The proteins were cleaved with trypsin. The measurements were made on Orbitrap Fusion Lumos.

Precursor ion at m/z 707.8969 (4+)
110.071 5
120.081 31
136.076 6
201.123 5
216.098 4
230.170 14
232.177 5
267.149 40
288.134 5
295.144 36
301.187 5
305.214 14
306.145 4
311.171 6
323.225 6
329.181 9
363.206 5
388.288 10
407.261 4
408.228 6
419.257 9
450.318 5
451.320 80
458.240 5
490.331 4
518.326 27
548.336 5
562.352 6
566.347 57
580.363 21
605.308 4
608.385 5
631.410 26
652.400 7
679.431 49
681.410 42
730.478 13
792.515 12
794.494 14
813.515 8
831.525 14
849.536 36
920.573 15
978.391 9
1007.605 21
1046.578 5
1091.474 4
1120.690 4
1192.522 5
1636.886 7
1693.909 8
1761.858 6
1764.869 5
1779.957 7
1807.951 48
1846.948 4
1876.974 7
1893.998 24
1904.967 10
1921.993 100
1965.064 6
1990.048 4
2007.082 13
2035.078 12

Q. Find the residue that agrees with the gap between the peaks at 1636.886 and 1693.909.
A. The spacing comes out at 57.023. That corresponds to glycine (G), residue mass 57.021.

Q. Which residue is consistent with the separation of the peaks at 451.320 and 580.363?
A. With a residue mass of 129.043, glutamate (E) matches the gap of 129.043.

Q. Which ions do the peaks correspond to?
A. [(451.32, "y1 +K(+304.21)"), (580.36, "y2 +E"), (681.41, "y3 +T"), (794.49, "y4 +L"), (419.26, "b1 +(+304.21)-N"), (518.33, "b2 +V"), (631.41, "b3 +L"), (730.48, "b4 +V"), (831.53, "b5 +T"), (1636.89, "b11"), (1693.91, "b12 +G"), (1807.95, "b13 +N"), (1921.99, "b14 +N"), (2035.08, "b15 +L"), (562.35, "y2-H2O"), (813.52, "b5-H2O"), (1904.97, "b14-NH3"), (490.33, "a2"), (1779.96, "a13"), (1894.00, "a14"), (2007.08, "a15"), (201.12, "internal VT"), (136.08, "Imm-Y"), (305.21, "intact tag")]

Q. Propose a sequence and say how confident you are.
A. (+304.21)-NVLVTLYERDEGNNLLTEK(+304.21)
Conf.: very high

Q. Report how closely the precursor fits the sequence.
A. That is an error of +0.3 ppm, since the calculated m/z is 707.8967.

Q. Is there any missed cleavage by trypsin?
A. 1, on the C-terminal side of R9.

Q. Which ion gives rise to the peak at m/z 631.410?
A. The peak at m/z 631.410 is assigned to b3, which represents the first 3 residues (NVL), charge 1+.

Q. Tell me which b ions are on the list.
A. b1, b2, b3, b4, b5, b11, b12, b13, b14 and b15.